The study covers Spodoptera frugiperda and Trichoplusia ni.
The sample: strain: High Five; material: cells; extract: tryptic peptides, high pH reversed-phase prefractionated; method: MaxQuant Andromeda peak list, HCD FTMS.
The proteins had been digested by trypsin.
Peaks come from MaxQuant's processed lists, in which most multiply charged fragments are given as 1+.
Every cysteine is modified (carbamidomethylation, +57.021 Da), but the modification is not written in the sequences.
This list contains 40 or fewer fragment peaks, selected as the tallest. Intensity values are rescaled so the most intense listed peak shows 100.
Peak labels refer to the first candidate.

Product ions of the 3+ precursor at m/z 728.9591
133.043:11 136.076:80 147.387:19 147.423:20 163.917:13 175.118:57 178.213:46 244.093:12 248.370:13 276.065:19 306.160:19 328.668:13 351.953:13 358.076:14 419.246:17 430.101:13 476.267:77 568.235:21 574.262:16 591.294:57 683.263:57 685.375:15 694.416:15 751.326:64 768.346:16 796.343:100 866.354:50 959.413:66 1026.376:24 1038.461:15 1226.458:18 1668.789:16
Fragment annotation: imm C(cam) at 133.04 | imm Y at 136.08 | y1 at 175.12 | internal-CD at 276.07 | y2 at 306.16 | y3 at 419.25 | y4 at 476.27 | b5 at 568.24 | y5-NH3 at 574.26 | y5 at 591.29 | b6 at 683.26 | y6 at 751.33 | b7 at 796.34 | y7 at 866.35 | b8 at 959.41 | y8 at 1026.38 | y10 at 1226.46
Candidates:
  DLSHDDLYAECDCN[Deamidated]GIMR (99%)
Modified residues: deamidation on N14
Molecular formula: C87H133N25O35S3
Calculated mass: 2183.8558 Da
Precursor error: -0.2 ppm
Bonds covered: 12 of 17
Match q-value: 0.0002
Stretches of unproven order: D1-D5, A9-E10